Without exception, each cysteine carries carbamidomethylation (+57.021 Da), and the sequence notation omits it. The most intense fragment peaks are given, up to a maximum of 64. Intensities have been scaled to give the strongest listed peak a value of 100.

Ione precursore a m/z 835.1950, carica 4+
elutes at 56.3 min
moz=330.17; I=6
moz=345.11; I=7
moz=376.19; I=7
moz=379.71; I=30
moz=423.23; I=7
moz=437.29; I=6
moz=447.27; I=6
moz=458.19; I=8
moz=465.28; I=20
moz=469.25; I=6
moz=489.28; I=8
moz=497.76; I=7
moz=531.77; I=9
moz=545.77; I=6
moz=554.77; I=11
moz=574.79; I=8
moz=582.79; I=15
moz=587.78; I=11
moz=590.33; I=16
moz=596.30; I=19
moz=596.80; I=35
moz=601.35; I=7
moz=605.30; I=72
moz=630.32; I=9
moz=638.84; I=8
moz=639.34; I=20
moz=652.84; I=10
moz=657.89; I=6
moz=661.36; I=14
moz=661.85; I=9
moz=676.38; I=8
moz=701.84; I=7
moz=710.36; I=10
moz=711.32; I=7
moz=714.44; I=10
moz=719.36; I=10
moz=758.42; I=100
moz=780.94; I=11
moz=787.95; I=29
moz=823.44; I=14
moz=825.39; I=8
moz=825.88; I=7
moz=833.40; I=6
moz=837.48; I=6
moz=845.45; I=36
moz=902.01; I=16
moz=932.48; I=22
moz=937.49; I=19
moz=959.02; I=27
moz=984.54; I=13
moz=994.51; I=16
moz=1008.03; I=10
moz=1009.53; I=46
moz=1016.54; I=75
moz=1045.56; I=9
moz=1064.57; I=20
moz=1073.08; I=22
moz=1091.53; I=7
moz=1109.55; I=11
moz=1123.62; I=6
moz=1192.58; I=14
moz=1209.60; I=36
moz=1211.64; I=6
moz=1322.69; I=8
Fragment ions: nothing assigned
Rank 1: none found

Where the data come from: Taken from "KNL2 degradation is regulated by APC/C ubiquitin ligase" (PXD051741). Species of origin: Arabidopsis thaliana. Digest: trypsin. What were the spectra measured on? maXis.